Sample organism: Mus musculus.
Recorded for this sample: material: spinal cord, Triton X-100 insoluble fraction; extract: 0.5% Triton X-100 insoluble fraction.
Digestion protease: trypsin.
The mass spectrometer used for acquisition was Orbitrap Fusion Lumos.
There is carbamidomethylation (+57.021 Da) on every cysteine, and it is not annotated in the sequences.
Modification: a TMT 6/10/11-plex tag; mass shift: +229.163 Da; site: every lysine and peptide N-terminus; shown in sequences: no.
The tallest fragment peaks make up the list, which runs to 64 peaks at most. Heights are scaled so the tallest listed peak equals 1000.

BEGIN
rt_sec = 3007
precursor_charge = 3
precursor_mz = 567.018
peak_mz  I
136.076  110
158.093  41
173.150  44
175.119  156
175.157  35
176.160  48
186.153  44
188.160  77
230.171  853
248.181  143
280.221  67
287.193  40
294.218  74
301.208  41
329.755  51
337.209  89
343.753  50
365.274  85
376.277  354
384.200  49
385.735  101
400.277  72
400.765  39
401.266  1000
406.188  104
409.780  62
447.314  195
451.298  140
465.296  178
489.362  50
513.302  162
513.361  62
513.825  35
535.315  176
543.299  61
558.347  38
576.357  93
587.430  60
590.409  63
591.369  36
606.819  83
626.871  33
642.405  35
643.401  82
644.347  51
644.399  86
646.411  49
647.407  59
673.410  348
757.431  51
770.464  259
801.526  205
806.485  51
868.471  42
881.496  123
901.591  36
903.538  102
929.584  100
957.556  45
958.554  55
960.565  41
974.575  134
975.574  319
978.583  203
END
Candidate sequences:
1) KVDQPPEAK (confident)
Modifications: only the fixed ones; Backbone bonds with an ion: 8 of 8; Protein: Heat shock protein 105 kDa (Hsph1, Q61699); Location: 578-586; Neutral mass: 1698.032 Da; Order not shown by the fragments: none
Explained peaks: 230.171 = tag ion; 294.218 = b1++; 337.209 = y4++; 343.753 = b2++; 376.277 = y1+; 385.735 = y5++; 401.266 = b3++; 447.314 = y2+; 465.296 = b4++; 513.825 = b5++; 558.347 = y3-H2O+; 576.357 = y3+; 587.430 = b1+; 626.871 = b7++; 673.410 = y4+; 770.464 = y5+; 801.526 = b3+; 881.496 = y6-NH3+; 901.591 = a4+; 929.584 = b4+